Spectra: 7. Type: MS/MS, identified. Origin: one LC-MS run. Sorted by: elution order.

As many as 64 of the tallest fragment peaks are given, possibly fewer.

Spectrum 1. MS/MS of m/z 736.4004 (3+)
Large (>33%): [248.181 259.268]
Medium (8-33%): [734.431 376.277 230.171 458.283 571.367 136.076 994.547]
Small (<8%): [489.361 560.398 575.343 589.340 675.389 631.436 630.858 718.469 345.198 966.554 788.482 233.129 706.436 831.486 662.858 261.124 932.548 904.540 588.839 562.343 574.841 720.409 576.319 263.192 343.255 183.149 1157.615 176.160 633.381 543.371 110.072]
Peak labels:
  376.28 y1
  489.36 y2
  560.40 y3
  631.44 y4
  718.47 y5
  904.54 y7
  343.26 b1
  458.28 b2
  571.37 b3
  734.43 b4
  831.49 b5
  994.55 b6
  1157.62 b7
  543.37 a3
  706.44 a4
  966.55 a6
  136.08 immonium Y
  230.17 tag ion
Proposed sequence: (+229.16)-LDIYPYYGSDASAAIK(+229.16) as its M+2 isotope, 99%
Protein: Putative aminopeptidase YhfE (yhfE, O07603); Precursor neutral mass: 2206.179 Da (M+2 peak)

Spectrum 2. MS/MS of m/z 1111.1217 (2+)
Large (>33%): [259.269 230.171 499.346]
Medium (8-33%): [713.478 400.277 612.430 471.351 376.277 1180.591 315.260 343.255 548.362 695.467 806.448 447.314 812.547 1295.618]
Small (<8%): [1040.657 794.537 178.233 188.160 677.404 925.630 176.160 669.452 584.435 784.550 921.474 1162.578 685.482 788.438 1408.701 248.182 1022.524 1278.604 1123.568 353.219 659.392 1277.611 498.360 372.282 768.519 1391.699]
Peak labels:
  376.28 y1
  447.31 y2
  548.36 y3
  677.40 y4
  806.45 y5
  921.47 y6
  1022.52 y7
  1123.57 y8
  1180.59 y9
  1295.62 y10
  1408.70 y11
  343.26 b1
  400.28 b2
  499.35 b3
  612.43 b4
  713.48 b5
  812.55 b6
  925.63 b7
  1040.66 b8
  659.39 y4-18
  788.44 y5-18
  1162.58 y9-18
  1277.61 y10-18
  1278.60 y10-17
  695.47 b5-18
  794.54 b6-18
  315.26 a1
  372.28 a2
  471.35 a3
  584.44 a4
  685.48 a5
  784.55 a6
  230.17 tag ion
Proposed sequence: (+229.16)-IGVLTVLN(+0.98)GTTDEETAK(+229.16) as its M+1 isotope, 90%
Protein: Elongation factor Ts (tsf, P80700); Precursor neutral mass: 2220.229 Da (M+1 peak)

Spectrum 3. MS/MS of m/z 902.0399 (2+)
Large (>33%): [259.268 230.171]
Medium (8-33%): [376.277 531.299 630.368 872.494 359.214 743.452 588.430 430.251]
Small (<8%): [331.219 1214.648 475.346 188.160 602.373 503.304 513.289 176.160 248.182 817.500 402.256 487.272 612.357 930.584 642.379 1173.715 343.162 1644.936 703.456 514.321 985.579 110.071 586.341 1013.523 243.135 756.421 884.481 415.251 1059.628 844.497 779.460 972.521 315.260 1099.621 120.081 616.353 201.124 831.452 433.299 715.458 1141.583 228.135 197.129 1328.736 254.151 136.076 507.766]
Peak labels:
  376.28 y1
  475.35 y2
  588.43 y3
  703.46 y4
  817.50 y5
  930.58 y6
  1059.63 y7
  359.21 b1
  430.25 b2
  531.30 b3
  630.37 b4
  743.45 b5
  872.49 b6
  985.58 b7
  1099.62 b8
  1214.65 b9
  513.29 b3-18
  612.36 b4-18
  331.22 a1
  402.26 a2
  503.30 a3
  602.37 a4
  715.46 a5
  844.50 a6
  201.12 internal-TV
  228.14 internal-LN
  243.14 internal-LE
  343.16 internal-LND
  230.17 tag ion
Proposed sequence: (+229.16)-EATVLELNDLVK(+229.16) as its M+1 isotope, 99%
Protein: Large ribosomal subunit protein bL12 (rplL, P02394); Precursor neutral mass: 1802.065 Da (M+1 peak)

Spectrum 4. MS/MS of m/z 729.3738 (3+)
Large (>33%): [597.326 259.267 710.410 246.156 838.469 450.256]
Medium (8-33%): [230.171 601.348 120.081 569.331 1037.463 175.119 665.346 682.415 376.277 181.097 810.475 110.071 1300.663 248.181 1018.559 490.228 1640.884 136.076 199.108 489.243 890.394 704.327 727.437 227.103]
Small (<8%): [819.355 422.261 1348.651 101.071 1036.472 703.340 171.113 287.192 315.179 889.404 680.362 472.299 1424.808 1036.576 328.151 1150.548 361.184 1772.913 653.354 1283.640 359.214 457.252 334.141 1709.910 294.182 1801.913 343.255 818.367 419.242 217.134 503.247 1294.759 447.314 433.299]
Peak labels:
  175.12 y1
  246.16 y2
  361.18 y3
  181.10 y3^2
  490.23 y4
  704.33 y6
  819.36 y7
  890.39 y8
  1037.46 y9
  1150.55 y10
  1348.65 y12
  287.19 b1
  450.26 b2
  597.33 b3
  710.41 b4
  838.47 b5
  1036.58 b7
  1018.56 b7-18
  422.26 a2
  569.33 a3
  682.42 a4
  810.48 a5
  171.11 internal-PT-28
  199.11 internal-PT
  334.14 internal-FAD
  101.07 immonium Q
  120.08 immonium F
  136.08 immonium Y
  230.17 tag ion
Proposed sequence: (+229.16)-GYFIQPTIFADVDEN(+0.98)AR, 90%
Error: +4.6 ppm; Protein: 1-pyrroline-5-carboxylate dehydrogenase (rocA, P39634); Precursor neutral mass: 2185.100 Da

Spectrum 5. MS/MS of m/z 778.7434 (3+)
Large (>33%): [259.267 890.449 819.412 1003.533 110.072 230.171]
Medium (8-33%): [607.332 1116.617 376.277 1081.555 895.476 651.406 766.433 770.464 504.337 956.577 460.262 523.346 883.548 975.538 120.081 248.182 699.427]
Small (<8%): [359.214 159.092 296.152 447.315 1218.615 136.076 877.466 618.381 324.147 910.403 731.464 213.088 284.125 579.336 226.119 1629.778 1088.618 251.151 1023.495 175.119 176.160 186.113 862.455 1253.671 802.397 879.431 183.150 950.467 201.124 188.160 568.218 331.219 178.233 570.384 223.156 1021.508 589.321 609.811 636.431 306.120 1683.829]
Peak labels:
  376.28 y1
  447.32 y2
  504.34 y3
  651.41 y4
  766.43 y5
  895.48 y6
  1081.56 y7
  1218.62 y8
  609.81 y8^2
  359.21 b1
  460.26 b2
  607.33 b3
  819.41 b5
  890.45 b6
  1003.53 b7
  1116.62 b8
  1253.67 b9
  1683.83 b12
  877.47 y6-18
  589.32 b3-18
  331.22 a1
  579.34 a3
  862.46 a6
  975.54 a7
  1088.62 a8
  213.09 internal-PN(+0.98)
  223.16 internal-LH-28
  251.15 internal-LH
  284.13 internal-PN(+0.98)A
  296.15 internal-HW-28
  324.15 internal-HW
  568.22 internal-HWED
  110.07 immonium H
  120.08 immonium F
  159.09 immonium W
  230.17 tag ion
Proposed sequence: (+229.16)-ETFPN(+0.98)ALLHWEDFGAK(+229.16), 98%
Error: -0.6 ppm; Protein: NAD-dependent malic enzyme 3 (malS, O34389); Precursor neutral mass: 2333.208 Da

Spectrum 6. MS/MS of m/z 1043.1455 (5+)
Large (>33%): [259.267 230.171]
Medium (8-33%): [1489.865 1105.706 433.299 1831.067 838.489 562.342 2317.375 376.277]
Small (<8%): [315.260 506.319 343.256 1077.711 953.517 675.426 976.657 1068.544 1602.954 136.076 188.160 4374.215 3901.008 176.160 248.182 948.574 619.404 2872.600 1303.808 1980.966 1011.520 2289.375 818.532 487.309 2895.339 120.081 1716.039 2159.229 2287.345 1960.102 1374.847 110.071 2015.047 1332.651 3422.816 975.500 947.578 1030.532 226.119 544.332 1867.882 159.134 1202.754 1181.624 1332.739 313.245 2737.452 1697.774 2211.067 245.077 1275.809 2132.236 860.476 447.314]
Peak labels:
  376.28 y1
  433.30 y2
  562.34 y3
  675.43 y4
  838.49 y5
  953.52 y6
  1068.54 y7
  1181.62 y8
  1332.65 y9
  1697.77 y12
  1867.88 y14
  1980.97 y15
  2211.07 y17
  2895.34 y23
  343.26 b1
  506.32 b2
  619.40 b3
  976.66 b4
  1105.71 b5
  1202.75 b6
  1303.81 b7
  1374.85 b8
  1489.87 b9
  1602.95 b10
  1716.04 b11
  1831.07 b12
  1960.10 b13
  2317.38 b14
  2872.60 b19
  4374.22 b32
  544.33 y3-18
  315.26 a1
  1077.71 a5
  1275.81 a7
  2289.38 a14
  226.12 internal-PQ
  245.08 internal-DE
  487.31 internal-K(+229.16)E
  136.08 immonium Y
  230.17 tag ion
Proposed sequence: (+229.16)-LYLK(+229.16)EPTADLLDEK(+229.16)PQQSDETELGISYDEIDDYLEGK(+229.16), carrying a sodium ion in place of a proton (+21.982 Da) at an undetermined site, 90%
Protein: NH(3)-dependent NAD(+) synthetase (nadE, P08164); Precursor neutral mass: 5210.691 Da

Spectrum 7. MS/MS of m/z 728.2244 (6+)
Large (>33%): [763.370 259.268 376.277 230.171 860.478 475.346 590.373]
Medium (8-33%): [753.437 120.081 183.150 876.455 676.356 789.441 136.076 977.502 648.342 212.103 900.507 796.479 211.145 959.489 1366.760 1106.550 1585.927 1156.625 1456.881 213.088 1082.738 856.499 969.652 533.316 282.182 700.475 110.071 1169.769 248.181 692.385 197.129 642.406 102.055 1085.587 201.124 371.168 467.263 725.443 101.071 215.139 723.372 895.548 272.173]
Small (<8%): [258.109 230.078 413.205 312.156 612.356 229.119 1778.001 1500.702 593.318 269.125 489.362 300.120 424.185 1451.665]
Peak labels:
  376.28 y1
  475.35 y2
  590.37 y3
  753.44 y4
  900.51 y5
  1085.59 y7
  1156.63 y8
  1366.76 y10
  533.32 b3
  648.34 b4
  763.37 b5
  876.46 b6
  977.50 b7
  1106.55 b8
  959.49 b7-18
  183.15 internal-IP-28
  197.13 internal-IT-18
  201.12 internal-SL
  211.15 internal-IP
  212.10 internal-PN
  213.09 internal-PD
  215.14 internal-IT
  229.12 internal-DI
  282.18 internal-PIA
  300.12 internal-PDS
  413.21 internal-PDSL
  424.19 internal-PNPD
  467.26 internal-PIAGQ
  101.07 immonium Q
  102.06 immonium E
  120.08 immonium F
  136.08 immonium Y
  230.17 tag ion
Proposed sequence: (+229.16)-TTTN(+0.98)DITETNEIPNPDSLVVGQTIVIPIAGQFYDVK(+229.16) as its M+2 isotope, 90%
Precursor neutral mass: 4363.303 Da (M+2 peak)

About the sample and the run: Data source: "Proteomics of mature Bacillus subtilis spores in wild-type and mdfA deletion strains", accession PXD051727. Organism: Bacillus subtilis PY79. Sample details: strain: PY79; material: mature spores; extract: high pH reversed-phase peptide fraction; fraction: 4. Protein cleavage by trypsin. MS instrument: Orbitrap Fusion.